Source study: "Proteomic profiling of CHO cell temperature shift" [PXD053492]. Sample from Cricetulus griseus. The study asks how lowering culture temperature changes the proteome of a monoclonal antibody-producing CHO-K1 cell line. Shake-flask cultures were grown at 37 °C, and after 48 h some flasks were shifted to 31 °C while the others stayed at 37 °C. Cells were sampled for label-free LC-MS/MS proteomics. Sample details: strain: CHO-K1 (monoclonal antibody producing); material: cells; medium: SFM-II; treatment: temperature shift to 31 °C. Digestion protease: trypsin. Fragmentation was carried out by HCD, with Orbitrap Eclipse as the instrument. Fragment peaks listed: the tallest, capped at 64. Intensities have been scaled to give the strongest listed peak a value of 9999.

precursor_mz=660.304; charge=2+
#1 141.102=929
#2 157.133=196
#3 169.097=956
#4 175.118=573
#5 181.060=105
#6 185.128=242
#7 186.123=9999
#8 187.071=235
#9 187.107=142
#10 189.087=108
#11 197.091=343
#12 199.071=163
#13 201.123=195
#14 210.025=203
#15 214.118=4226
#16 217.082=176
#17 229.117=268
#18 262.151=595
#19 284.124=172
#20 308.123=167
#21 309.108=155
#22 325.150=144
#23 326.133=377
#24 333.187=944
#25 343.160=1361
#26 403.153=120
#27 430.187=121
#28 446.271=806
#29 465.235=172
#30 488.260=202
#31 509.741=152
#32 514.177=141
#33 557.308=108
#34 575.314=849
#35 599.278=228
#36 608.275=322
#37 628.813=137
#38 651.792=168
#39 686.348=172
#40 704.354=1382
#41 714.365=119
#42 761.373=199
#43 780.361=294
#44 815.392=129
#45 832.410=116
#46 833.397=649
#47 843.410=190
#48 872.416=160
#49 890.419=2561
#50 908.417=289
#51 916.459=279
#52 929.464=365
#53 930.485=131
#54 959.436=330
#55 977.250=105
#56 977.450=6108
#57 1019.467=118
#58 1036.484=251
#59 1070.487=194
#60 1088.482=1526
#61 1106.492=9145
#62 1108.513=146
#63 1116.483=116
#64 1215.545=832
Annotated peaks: 175.118: y1, 262.151: y2, 333.187: y3, 446.271: y4, 575.314: y5, 704.354: y6, 833.397: y7, 890.419: y8, 977.450: y9, 1106.492: y10, 214.118: b2, 343.160: b3, 430.187: b4, 557.308: y5-H2O, 686.348: y6-H2O, 815.392: y7-H2O, 872.416: y8-H2O, 959.436: y9-H2O, 1088.482: y10-H2O, 197.091: b2-NH3, 325.150: b3-H2O, 326.133: b3-NH3, 186.123: a2, 651.792: prec-NH3²⁺, 157.133: int. LA-CO, 185.128: int. LA, 187.071: int. GE, 189.087: int. ES-CO, 199.071: int. ES-H2O, 201.123: int. VE-CO, 217.082: int. ES, 229.117: int. VE
Best match: NVESGEEELASR (0.99)
Chemical formula: C52H86N16O24; Monoisotopic mass: 1318.6001 Da; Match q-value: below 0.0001; Observed mass: 1318.593 Da; Order not shown by the fragments: N1-V2